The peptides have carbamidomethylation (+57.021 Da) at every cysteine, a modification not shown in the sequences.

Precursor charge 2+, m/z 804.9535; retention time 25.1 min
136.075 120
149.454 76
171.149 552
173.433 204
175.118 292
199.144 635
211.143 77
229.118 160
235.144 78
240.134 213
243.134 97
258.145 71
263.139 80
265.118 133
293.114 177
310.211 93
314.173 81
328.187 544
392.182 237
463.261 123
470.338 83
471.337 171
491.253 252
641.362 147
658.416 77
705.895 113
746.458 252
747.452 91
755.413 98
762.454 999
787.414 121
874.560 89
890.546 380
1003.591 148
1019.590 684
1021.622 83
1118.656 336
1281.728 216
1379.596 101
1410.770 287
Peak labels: [(175.118, "y1 +R"), (762.454, "y6"), (890.546, "y7 +K"), (1019.590, "y8 +E"), (1118.656, "y9 +V"), (1281.728, "y10 +Y"), (641.362, "y10^2"), (1410.770, "y11 +E"), (705.895, "y11^2"), (755.413, "y12^2 +V"), (199.144, "b2 +VV"), (328.187, "b3 +E"), (491.253, "b4 +Y"), (171.149, "a2"), (229.118, "VE internal"), (235.144, "YV-CO internal"), (240.134, "EK-H2O internal"), (258.145, "EK internal"), (263.139, "YV internal"), (265.118, "EY-CO internal"), (293.114, "EY internal"), (392.182, "VEY internal"), (136.075, "immonium Y")]
Possible identities:
1. VVEYVEKP[Oxidation]VIVYR [likely, 70%]
Neutral mass: 1607.892 Da

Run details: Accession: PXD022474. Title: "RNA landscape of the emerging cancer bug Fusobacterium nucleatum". Biological source: Fusobacterium nucleatum subsp. nucleatum ATCC 23726. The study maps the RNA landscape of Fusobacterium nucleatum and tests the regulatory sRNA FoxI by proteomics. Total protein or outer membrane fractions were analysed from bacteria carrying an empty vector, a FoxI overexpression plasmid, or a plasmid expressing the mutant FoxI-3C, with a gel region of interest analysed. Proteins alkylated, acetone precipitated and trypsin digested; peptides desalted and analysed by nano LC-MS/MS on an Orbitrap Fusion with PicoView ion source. The sample: strain: ATCC 23726. Protease: trypsin. Tandem mass spectra were obtained on Orbitrap Fusion by means of HCD fragmentation.